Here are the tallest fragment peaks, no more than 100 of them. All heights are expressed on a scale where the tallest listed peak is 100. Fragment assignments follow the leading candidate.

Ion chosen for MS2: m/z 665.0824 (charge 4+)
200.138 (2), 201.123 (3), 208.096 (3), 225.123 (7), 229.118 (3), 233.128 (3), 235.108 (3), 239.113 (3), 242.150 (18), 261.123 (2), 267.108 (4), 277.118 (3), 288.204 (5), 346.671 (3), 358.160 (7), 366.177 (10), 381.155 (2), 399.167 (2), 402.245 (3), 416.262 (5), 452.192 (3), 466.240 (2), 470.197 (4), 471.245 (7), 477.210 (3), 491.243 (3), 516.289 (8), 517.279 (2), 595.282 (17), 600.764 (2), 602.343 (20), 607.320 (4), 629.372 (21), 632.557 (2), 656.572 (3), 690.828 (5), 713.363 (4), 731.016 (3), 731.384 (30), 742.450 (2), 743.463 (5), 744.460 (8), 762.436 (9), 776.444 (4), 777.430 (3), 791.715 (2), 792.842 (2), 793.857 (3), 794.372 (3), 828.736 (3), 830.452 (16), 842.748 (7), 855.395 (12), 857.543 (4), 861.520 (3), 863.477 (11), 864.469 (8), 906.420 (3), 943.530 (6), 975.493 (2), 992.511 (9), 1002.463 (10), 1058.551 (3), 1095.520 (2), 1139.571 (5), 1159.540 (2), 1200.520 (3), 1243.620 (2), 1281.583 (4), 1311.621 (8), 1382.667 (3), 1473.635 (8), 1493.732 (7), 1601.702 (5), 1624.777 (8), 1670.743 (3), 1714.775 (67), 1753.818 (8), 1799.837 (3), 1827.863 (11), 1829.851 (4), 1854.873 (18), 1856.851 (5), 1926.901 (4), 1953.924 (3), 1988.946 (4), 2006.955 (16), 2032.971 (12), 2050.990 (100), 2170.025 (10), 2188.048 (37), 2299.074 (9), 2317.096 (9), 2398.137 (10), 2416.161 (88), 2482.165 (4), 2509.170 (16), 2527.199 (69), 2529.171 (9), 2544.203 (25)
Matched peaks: 288.204 is y2, 416.262 is y3, 602.343 is y4, 731.384 is y5, 830.452 is y6, 943.530 is y7, 1281.583 is y10, 690.828 is y11++, 1493.732 is y12, 1624.777 is y13, 1753.818 is y14, 1854.873 is y15, 1953.924 is y16, 2050.990 is y17, 2188.048 is y18, 2317.096 is y19, 2416.161 is y20, 2544.203 is y21, 242.150 is b2, 607.320 is b5, 1714.775 is b15, 1827.863 is b16, 1926.901 is b17, 713.363 is y5-H2O, 2032.971 is y17-H2O, 2170.025 is y18-H2O, 2299.074 is y19-H2O, 2398.137 is y20-H2O, 2527.199 is y21-NH3, 225.123 is b2-NH3, 201.123 is internal-VT, 229.118 is internal-VE, 239.113 is internal-EH-CO, 267.108 is internal-EH, 366.177 is internal-VEH
Candidates, best first:
  LQVEHPVTEMIVGQDLVEWQIR with a calcium ion in place of two protons (+37.947 Da); the site is not settled (confidence 0.90)
Measured neutral mass: 2656.300 Da

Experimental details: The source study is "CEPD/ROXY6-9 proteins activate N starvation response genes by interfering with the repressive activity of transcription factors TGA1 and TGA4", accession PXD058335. Species sampled: Arabidopsis thaliana. Roots labeled with 150 µM biotin for 1 h; streptavidin bead enrichment of biotinylated proteins, SDS-PAGE in-gel trypsin digest, C18 StageTip cleanup; nanoLC-MS/MS on Q Exactive HF, DDA top10 HCD. Peptides were generated by digestion with trypsin. Mass spectrometer: Q Exactive HF. Note that fragments of known charge are reported as if singly charged.